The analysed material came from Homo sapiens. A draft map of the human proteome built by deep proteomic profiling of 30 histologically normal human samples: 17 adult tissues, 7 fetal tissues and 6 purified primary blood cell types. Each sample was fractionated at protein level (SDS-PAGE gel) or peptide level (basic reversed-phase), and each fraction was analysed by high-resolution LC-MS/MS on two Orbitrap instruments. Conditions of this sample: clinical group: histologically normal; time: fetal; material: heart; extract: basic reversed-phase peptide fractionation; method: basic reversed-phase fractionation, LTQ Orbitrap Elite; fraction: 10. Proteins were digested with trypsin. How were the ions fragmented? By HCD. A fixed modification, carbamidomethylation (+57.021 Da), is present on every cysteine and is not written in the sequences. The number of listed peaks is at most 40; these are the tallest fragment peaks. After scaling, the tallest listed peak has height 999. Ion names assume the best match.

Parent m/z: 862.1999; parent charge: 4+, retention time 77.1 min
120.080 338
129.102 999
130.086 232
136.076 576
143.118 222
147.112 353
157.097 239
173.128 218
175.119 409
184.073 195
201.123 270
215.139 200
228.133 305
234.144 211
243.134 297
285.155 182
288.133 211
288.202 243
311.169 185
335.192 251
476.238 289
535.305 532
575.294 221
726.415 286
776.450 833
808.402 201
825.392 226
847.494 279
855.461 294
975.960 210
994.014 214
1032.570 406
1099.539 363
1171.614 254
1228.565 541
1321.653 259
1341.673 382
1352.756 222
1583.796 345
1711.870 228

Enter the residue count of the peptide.
31 amino acid residues.

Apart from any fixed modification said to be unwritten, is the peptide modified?
Modifications to report: none.

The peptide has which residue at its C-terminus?
That is lysine (K).

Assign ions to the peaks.
  120.080 Imm-F
  129.102 y1-H2O
  130.086 y1-NH3
  147.112 y1
  157.097 int. VG
  201.123 a2
  215.139 int. IT
  228.133 int. AVG
  234.144 y2
  243.134 int. LE
  285.155 int. VGQ
  335.192 y3
  535.305 y5
  726.415 b6
  776.450 y8
  847.494 y9
  855.461 b7
  994.014 b16(2+)
  1032.570 y11
  1099.539 b9
  1228.565 b10
  1341.673 b11
  1583.796 b13
  1711.870 b14

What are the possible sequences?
{"DIRDLLEEDELLEQKFQEAVGQAGAISITSK": "99%"}

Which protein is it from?
Tyrosine-protein phosphatase non-receptor type 23 (PTPN23, Q9H3S7), residues 458 to 488.